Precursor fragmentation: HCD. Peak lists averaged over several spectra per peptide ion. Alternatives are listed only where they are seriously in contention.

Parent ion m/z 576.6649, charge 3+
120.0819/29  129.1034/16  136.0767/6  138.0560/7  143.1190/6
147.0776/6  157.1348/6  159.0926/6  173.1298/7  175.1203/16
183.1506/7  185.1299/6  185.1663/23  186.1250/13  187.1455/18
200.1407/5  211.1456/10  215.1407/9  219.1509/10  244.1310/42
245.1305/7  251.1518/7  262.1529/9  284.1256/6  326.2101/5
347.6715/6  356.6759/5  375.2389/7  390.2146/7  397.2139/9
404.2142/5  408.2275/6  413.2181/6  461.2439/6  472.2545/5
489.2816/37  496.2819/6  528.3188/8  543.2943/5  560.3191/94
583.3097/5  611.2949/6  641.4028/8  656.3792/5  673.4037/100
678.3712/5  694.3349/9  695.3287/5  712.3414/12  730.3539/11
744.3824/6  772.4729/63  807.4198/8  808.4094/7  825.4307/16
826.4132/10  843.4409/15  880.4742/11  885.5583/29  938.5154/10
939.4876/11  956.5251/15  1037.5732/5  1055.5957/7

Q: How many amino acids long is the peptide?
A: The peptide is 15 residues long.

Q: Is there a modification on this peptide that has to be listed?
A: None to report.

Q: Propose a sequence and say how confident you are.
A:
#1 EWKGQTLLVIANLSR	99%

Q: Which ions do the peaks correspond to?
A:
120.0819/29 [?]  129.1034/16 [?]  136.0767/6 [?]  138.0560/7 [?]  143.1190/6 [?]
147.0776/6 [?]  157.1348/6 [int(IA-CO)]  159.0926/6 [imm W]  173.1298/7 [?]  175.1203/16 [y1]
183.1506/7 [?]  185.1299/6 [int(IA)]  185.1663/23 [?]  186.1250/13 [int(KG)]  187.1455/18 [int(TL-CO)]
200.1407/5 [?]  211.1456/10 [?]  215.1407/9 [int(TL)]  219.1509/10 [?]  244.1310/42 [?]
245.1305/7 [?]  251.1518/7 [?]  262.1529/9 [y2]  284.1256/6 [?]  326.2101/5 [?]
347.6715/6 [?]  356.6759/5 [b6-H2O 2+]  375.2389/7 [y3]  390.2146/7 [?]  397.2139/9 [?]
404.2142/5 [?]  408.2275/6 [?]  413.2181/6 [b7-H2O 2+]  461.2439/6 [?]  472.2545/5 [y4-NH3]
489.2816/37 [y4]  496.2819/6 [?]  528.3188/8 [?]  543.2943/5 [y5-NH3]  560.3191/94 [y5]
583.3097/5 [?]  611.2949/6 [b5-H2O]  641.4028/8 [?]  656.3792/5 [y6-NH3]  673.4037/100 [y6]
678.3712/5 [?]  694.3349/9 [?]  695.3287/5 [?]  712.3414/12 [b6-H2O]  730.3539/11 [b6]
744.3824/6 [?]  772.4729/63 [y7]  807.4198/8 [?]  808.4094/7 [?]  825.4307/16 [b7-H2O]
826.4132/10 [b7-NH3]  843.4409/15 [b7]  880.4742/11 [?]  885.5583/29 [y8]  938.5154/10 [b8-H2O]
939.4876/11 [?]  956.5251/15 [b8]  1037.5732/5 [?]  1055.5957/7 [b9]

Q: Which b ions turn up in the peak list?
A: b6, b7, b8 and b9.